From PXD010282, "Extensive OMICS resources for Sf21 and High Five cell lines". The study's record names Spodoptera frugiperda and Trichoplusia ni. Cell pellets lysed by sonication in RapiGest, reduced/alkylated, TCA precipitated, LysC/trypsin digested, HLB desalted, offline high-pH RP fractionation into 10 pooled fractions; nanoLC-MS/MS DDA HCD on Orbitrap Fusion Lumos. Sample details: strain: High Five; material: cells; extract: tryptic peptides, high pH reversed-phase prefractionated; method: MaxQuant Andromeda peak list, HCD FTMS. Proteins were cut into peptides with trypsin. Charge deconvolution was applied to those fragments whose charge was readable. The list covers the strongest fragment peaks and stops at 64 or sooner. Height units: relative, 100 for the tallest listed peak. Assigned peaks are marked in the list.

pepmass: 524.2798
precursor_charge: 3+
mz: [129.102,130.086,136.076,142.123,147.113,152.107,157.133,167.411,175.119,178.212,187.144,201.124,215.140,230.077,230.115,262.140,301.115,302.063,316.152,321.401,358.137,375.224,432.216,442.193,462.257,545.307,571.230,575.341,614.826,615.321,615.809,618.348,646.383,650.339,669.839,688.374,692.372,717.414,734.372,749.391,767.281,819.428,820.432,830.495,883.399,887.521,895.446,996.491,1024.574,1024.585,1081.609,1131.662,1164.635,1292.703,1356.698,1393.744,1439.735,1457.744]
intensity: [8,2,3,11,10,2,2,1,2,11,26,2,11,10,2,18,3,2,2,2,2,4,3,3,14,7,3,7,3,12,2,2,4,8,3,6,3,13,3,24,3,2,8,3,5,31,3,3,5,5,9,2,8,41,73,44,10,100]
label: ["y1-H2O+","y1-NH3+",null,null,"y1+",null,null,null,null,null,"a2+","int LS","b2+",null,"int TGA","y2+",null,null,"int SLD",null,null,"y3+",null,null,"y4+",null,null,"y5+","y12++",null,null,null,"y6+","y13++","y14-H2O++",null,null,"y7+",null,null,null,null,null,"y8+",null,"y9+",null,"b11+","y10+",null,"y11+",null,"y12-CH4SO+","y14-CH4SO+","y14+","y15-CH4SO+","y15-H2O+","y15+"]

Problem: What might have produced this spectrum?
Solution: ITGAM[Oxidation]GHGLAALSLDK
Chance of being right: 99%

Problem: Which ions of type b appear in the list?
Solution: b2 and b11.